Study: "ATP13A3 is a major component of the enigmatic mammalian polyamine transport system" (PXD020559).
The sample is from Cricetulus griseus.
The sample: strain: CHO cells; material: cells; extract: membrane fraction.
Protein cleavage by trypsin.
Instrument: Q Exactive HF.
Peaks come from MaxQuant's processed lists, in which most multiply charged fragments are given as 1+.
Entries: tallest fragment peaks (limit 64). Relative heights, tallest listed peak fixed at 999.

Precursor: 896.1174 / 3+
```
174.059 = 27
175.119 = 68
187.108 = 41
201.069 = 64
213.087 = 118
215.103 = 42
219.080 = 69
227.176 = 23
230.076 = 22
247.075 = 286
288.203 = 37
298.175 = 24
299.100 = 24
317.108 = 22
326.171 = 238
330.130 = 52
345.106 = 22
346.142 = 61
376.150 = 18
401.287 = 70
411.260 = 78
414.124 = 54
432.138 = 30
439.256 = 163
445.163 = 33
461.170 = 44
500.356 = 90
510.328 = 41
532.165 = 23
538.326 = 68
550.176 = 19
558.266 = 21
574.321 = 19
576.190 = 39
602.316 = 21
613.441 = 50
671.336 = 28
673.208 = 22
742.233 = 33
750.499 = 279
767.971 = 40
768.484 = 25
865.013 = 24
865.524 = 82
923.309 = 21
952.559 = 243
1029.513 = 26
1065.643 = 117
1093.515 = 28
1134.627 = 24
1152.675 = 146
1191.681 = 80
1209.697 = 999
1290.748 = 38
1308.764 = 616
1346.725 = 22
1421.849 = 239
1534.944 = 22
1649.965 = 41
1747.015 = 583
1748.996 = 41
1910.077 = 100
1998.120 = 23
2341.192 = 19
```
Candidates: {"MDVDDNSYPDLLVGSLSDHIVLLR": "firm, 99%"}
Mods: none; Formula: C117H188N30O40S; Explained intensity: 88%; Bond coverage: 20 of 23; Source protein: Integrin alpha-3 (ITGA3, P17852); Organism: Cricetulus griseus; Order taken from the database: M1-D2, D5-S7
Ions assigned:
| m/z | ion |
|---|---|
| 1209.697 | y(11) |
| 1308.764 | y(12) |
| 1747.015 | y(16) |
| 247.075 | b(2) |
| 750.499 | y(6) |
| 952.559 | y(8) |
| 1421.849 | y(13) |
| 326.171 | int(PDL) |
| 439.256 | int(PDLL) |
| 1152.675 | y(10) |
| 213.087 | int(PD) |
| 1065.643 | y(9) |
| 1910.077 | y(17) |
| 500.356 | y(4) |
| 865.524 | y(7) |
| 1191.681 | y(11)-H2O |
| 401.287 | y(3) |
| 219.080 | a(2) |
| 175.119 | y(1) |
| 538.326 | int(PDLLV) |
| 346.142 | b(3) |
| 330.130 | int(DVD) |
| 613.441 | y(5) |
| 461.170 | b(4) |
| 215.103 | int(DV) |
| 1649.965 | y(15) |
| 187.108 | int(DV-CO) |
| 767.971 | y(14)++ |
| 1290.748 | y(12)-H2O |
| 288.203 | y(2) |
| 432.138 | int(DDNS) |
| 865.013 | y(16)-H2O++ |
| 299.100 | int(DNS-H2O) |
| 227.176 | int(LL) |
| 1534.944 | y(14) |
| 317.108 | int(DNS) |
| 673.208 | b(6)-NH3 |
| 230.076 | int(DN) |
| 345.106 | int(DDN) |
| 923.309 | b(8)-NH3 |
| 2341.192 | y(21) |
| 376.150 | int(YPD) |